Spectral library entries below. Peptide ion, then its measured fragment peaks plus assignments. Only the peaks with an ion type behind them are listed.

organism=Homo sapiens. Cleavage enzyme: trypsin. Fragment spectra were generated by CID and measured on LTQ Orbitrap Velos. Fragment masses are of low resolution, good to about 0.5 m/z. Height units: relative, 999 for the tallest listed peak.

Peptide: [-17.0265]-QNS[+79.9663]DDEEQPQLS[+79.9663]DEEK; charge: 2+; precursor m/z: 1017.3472
(1411.75, 193) = y(11)
(928.61, 581) = y(8)-H3PO4 iso1
(927.57, 999) = y(8)-H3PO4
(913.00, 295) = y(15)-H3PO4++
(904.92, 183) = y(14)++
(881.19, 160) = b(7)
(864.35, 161) = b(7)-NH3
(752.17, 144) = b(6)
(706.26, 131) = y(11)++
Confidence: very high

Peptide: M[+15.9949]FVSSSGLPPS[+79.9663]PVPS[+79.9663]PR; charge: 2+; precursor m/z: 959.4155
(1525.94, 50) = y(15)-H3PO4
(1382.73, 34) = b(13)
(1263.57, 90) = y(11)
(1165.63, 41) = y(11)-H3PO4
(1094.53, 396) = y(9) iso1
(1093.54, 999) = y(9)
(995.56, 213) = y(9)-H3PO4
(922.58, 51) = b(9)
(826.45, 62) = b(8) iso1
(825.50, 145) = b(8)
(807.45, 70) = b(8)-H2O
(801.45, 40) = y(7)-H3PO4
(797.55, 38) = a(8)
(536.39, 59) = y(4)
(438.38, 72) = y(4)-H3PO4
(394.24, 47) = b(3)
Confidence: very high